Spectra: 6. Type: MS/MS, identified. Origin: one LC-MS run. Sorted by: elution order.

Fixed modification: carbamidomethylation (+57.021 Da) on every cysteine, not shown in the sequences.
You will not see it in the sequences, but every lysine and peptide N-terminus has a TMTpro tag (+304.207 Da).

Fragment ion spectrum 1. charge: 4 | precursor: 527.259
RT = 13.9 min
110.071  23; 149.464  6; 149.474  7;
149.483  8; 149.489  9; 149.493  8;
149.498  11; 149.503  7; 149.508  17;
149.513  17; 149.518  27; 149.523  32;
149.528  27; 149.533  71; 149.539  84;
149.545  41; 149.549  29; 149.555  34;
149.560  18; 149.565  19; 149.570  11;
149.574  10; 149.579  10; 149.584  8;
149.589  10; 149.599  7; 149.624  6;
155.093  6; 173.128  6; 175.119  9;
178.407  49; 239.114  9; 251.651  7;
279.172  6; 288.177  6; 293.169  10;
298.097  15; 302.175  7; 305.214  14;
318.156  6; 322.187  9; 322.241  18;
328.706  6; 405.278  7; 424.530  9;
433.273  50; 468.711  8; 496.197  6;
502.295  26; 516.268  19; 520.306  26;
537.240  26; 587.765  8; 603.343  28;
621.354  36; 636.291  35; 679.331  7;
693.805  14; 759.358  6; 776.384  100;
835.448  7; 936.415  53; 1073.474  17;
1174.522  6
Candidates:
  QSTVDPTHCPYGHFR - 99%
Mods: only the fixed ones
Matched intensity: 46%
Protein: Protein O-mannose kinase (POMK, Q9H5K3)
Residues the ladder does not order: G12-H13
Peaks accounted for:
110.071,imm(H)
175.119,y1
239.114,internal TH
298.097,internal HC
305.214,whole tag
322.187,y2
405.278,a1
424.530,y10(3+)
433.273,b1
468.711,y7(2+)
496.197,internal PTHC
502.295,b2-H2O
516.268,y4
520.306,b2
537.240,y8(2+)
587.765,y9(2+)
603.343,b3-H2O
621.354,b3
636.291,y10(2+)
679.331,y5
693.805,y11(2+)
759.358,y6-NH3
776.384,y6
835.448,b5
936.415,y7
1073.474,y8
1174.522,y9

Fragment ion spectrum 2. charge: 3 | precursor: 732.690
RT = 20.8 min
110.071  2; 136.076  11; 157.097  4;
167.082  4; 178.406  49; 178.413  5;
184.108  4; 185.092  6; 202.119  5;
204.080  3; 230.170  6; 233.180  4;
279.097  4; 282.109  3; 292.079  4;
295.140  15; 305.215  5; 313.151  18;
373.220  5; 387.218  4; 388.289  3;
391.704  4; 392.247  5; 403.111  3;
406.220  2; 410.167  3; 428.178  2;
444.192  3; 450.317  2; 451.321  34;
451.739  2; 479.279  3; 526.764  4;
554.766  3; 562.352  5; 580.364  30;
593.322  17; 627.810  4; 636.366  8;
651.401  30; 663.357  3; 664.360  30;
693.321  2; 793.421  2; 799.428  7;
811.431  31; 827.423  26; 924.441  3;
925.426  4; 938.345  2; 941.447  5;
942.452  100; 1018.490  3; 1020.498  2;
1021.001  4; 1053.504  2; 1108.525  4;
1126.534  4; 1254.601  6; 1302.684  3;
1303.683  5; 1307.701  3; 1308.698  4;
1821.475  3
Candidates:
  SSNAYDPSQMCAEK - 99%
Mods: only the fixed ones
Matched intensity: 75%
Protein: Bromodomain adjacent to zinc finger domain protein 1A (BAZ1A, Q9NRL2)
Residues the ladder does not order: P7-S8
Peaks accounted for:
136.076,imm(Y)
157.097,internal PS-CO
167.082,internal PS-H2O
185.092,internal PS
279.097,internal YD
292.079,internal MC
295.140,internal PSQ-H2O
305.215,whole tag
313.151,internal PSQ
392.247,b1
406.220,y4(2+)
428.178,internal DPSQ
444.192,internal PSQM
451.321,y1
479.279,b2
526.764,y6-H2O(2+)
562.352,y2-H2O
580.364,y2
593.322,b3
627.810,y8(2+)
636.366,a4
651.401,y3
664.360,b4
793.421,y4-H2O
799.428,a5
811.431,y4
827.423,b5
924.441,b6-H2O
925.426,b6-NH3
942.452,b6
1053.504,y6-NH3
1108.525,b8-H2O
1126.534,b8
1254.601,b9

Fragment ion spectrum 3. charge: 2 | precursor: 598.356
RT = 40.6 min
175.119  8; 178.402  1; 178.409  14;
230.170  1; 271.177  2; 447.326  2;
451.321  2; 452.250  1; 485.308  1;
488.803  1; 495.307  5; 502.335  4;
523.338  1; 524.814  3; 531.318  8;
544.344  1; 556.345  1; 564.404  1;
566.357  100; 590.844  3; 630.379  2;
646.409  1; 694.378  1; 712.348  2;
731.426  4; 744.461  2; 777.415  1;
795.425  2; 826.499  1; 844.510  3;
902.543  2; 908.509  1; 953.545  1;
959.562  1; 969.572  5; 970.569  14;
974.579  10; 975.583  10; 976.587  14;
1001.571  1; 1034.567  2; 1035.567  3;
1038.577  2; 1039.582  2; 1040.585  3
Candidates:
  M[Oxidation]LETILR - 90%
Mods: oxidation on M1
Matched intensity: 53%
Protein: CCR4-NOT transcription complex subunit 3 (CNOT3, O75175)
Residues the ladder does not order: L2-E3
Peaks accounted for:
175.119,y1
271.177,y2-NH3
452.250,b1
485.308,y4-NH3
502.335,y4
566.357,prec-CH4SO(2+)
630.379,b3-CH4SO
694.378,b3
731.426,b4-CH4SO
744.461,y6
777.415,b4-H2O
795.425,b4
844.510,b5-CH4SO
908.509,b5

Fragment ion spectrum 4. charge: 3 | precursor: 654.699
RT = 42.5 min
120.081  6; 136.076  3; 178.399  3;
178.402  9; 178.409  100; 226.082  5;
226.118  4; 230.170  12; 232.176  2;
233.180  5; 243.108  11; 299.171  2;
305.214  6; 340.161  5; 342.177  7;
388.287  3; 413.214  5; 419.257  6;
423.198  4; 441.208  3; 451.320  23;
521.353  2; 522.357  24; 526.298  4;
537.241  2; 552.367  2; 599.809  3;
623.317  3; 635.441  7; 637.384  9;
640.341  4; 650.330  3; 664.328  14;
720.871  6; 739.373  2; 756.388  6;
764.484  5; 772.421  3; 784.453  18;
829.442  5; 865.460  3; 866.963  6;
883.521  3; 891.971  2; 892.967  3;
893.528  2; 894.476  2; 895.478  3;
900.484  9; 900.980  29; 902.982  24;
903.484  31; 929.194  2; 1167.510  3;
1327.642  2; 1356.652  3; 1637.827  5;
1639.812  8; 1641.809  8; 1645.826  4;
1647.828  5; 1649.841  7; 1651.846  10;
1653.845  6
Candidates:
  GGDEVMFMRIAK - 90%
Mods: only the fixed ones
Matched intensity: 19%
Protein: Translocation protein SEC63 homolog (SEC63, Q9UGP8)
Residues the ladder does not order: G1-G2, D3-R9
Peaks accounted for:
120.081,imm(F)
305.214,whole tag
419.257,b2
451.320,y1
522.357,y2
635.441,y3
664.328,b9(2+)
720.871,b10(2+)
756.388,b11(2+)
772.421,y10(2+)
1327.642,b9

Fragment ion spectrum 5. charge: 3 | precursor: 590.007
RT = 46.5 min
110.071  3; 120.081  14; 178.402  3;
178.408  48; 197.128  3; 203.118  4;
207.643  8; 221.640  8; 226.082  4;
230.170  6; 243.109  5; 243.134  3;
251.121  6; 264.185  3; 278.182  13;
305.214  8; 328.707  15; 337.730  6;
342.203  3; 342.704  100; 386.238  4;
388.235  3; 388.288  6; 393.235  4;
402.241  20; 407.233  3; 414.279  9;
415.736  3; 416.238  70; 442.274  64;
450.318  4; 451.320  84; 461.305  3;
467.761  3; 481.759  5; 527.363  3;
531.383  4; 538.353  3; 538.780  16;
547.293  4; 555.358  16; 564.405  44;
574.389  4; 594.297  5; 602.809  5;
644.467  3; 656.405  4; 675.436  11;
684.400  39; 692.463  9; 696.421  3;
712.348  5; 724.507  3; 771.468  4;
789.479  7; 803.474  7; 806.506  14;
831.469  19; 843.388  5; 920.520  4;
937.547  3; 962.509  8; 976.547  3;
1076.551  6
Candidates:
  HLEFMNQLK - 99%
Mods: only the fixed ones
Matched intensity: 75%
Protein: Kinesin light chain 1 (KLC1, Q07866)
Residues the ladder does not order: none
Peaks accounted for:
110.071,imm(H)
120.081,imm(F)
221.640,b1(2+)
243.109,internal NQ
243.134,internal LE
278.182,b2(2+)
305.214,whole tag
342.704,b3(2+)
407.233,b4-H2O(2+)
414.279,a1
416.238,b4(2+)
442.274,b1
451.320,y1
481.759,b5(2+)
527.363,a2
538.780,b6(2+)
555.358,b2
564.405,y2
594.297,b7-NH3(2+)
602.809,b7(2+)
656.405,a3
675.436,y3-NH3
684.400,b3
692.463,y3
789.479,y4-NH3
803.474,a4
806.506,y4
831.469,b4
920.520,y5-NH3
937.547,y5
962.509,b5
1076.551,b6

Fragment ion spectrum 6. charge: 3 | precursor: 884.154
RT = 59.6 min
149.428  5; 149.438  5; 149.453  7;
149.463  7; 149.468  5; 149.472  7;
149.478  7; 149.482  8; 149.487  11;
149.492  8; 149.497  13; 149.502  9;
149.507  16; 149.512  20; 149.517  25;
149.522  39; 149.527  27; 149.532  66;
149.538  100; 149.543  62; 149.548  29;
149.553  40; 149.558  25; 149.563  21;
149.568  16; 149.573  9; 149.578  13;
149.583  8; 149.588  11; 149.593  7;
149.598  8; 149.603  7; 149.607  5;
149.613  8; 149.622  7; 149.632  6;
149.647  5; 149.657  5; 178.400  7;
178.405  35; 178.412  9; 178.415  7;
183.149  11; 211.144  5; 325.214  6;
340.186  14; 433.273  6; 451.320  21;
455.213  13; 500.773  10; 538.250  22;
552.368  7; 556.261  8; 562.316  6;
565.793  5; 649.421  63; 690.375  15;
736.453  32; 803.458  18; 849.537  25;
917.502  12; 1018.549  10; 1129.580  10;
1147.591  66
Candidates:
  QEQINTEPLEDTVLSPTK - 99%
Mods: only the fixed ones
Matched intensity: 30%
Protein: DNA-directed RNA polymerase I subunit RPA34 (POLR1G, O15446)
Residues the ladder does not order: P8-V13
Peaks accounted for:
325.214,y3(2+)
340.186,internal EPL
433.273,b1
451.320,y1
455.213,internal PLED
552.368,y2
556.261,internal PLEDT
562.316,b2
649.421,y3
690.375,b3
736.453,y4
803.458,b4
849.537,y5
917.502,b5
1018.549,b6
1129.580,b7-H2O
1147.591,b7

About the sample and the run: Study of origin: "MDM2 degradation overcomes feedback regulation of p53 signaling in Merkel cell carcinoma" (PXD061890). The sample was taken from Homo sapiens. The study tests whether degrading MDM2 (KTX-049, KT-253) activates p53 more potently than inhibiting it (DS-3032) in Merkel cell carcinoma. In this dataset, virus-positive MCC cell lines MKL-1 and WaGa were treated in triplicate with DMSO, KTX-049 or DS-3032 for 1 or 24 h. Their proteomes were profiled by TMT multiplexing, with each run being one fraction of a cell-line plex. Digestion: trypsin. The peptide ions were fragmented by HCD; the mass spectrometer was Orbitrap Fusion Lumos.